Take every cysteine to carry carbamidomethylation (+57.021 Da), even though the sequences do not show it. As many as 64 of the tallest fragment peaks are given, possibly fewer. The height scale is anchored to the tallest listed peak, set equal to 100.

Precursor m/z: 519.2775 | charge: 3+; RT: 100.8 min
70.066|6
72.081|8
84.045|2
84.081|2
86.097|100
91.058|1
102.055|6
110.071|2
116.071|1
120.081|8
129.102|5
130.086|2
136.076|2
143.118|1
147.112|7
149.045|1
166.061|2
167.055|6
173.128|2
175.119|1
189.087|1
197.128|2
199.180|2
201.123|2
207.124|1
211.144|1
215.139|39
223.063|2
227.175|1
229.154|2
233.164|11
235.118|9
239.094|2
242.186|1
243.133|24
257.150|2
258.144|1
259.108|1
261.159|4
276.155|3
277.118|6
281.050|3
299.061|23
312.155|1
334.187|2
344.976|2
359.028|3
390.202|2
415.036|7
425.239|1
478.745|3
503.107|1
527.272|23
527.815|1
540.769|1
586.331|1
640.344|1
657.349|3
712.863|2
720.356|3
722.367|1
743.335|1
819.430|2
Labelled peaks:
y1 +K	147.11
y2 +E	276.16
y6	720.36
y7 +V	819.43
y8++ +H	478.75
y9++ +P	527.27
y11++ +FI	657.35
b2 +LE	243.13
b3 +F	390.20
y1-H2O	129.10
y1-NH3	130.09
y2-H2O	258.14
y12-H2O++	712.86
a2	215.14
int(PH-CO)	207.12
int(IP)	211.14
int(FI-CO)	233.16
int(PH)	235.12
int(EF-H2O)	259.11
int(FI)	261.16
int(EF)	277.12
int(PHV)	334.19
Imm-P	70.07
Imm-V	72.08
Imm-E-H2O	84.05
Imm-K-NH3	84.08
Imm-L/I	86.10
Imm-E	102.06
Imm-H	110.07
Imm-F	120.08
Ranked matches: {"LEFIPHVAEMLEK": "very strong"}
Modifications: none; Elemental formula: C72H114N16O20S; Theoretical neutral mass: 1554.8116 Da; Error: -0.6 ppm; Cleavages seen: 8 of 12; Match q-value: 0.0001; Species: Cryptococcus neoformans; Residues the ladder does not order: L1-E2, A8-L11

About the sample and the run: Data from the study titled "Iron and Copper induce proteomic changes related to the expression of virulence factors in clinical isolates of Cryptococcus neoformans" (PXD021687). Organism: Cryptococcus neoformans VNI. Conditions of this sample: strain: clinical isolate 2807 (VNI); material: cytoplasmic protein extract of yeast cells; medium: minimal medium. Protease for the digest: trypsin. Tandem mass spectra were obtained on Q Exactive HF.